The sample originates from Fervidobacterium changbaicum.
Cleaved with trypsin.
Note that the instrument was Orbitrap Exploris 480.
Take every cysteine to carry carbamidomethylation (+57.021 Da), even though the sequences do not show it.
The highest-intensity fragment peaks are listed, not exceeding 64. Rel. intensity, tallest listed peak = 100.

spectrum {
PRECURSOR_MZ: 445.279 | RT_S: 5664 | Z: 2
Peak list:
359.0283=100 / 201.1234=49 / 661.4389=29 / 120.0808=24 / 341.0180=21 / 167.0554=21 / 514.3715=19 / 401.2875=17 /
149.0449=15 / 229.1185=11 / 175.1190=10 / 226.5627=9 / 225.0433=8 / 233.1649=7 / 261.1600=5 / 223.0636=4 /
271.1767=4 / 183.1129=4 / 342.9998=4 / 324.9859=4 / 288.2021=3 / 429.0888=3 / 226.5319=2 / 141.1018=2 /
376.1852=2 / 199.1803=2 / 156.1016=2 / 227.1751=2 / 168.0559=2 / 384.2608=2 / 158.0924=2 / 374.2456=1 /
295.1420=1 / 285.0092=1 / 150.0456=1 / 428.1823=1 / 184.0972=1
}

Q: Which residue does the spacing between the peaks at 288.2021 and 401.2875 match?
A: Gap of 113.0854 observed, consistent with residue mass 113.0841 for leucine or isoleucine (L/I).

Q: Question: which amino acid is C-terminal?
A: Arginine, symbol R.

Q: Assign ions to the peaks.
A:
120.0808  imm F
158.0924  y(1)-17
175.1190  y(1)
199.1803  internal II-28
201.1234  a(2)
227.1751  internal II
229.1185  b(2)
233.1649  internal LF-28
261.1600  internal LF
271.1767  y(2)-17
288.2021  y(2)
374.2456  internal LFI
376.1852  b(3)
384.2608  y(3)-17
401.2875  y(3)
514.3715  y(4)
661.4389  y(5)

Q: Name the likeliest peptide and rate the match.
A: DLFIILR (secure)

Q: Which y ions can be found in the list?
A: y1, y2, y3, y4 and y5.

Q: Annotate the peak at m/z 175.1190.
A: m/z 175.1190 corresponds to y(1), i.e. the last residue (R), charge 1+.

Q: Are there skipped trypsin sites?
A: Zero missed sites.

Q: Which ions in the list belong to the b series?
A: b2 and b3.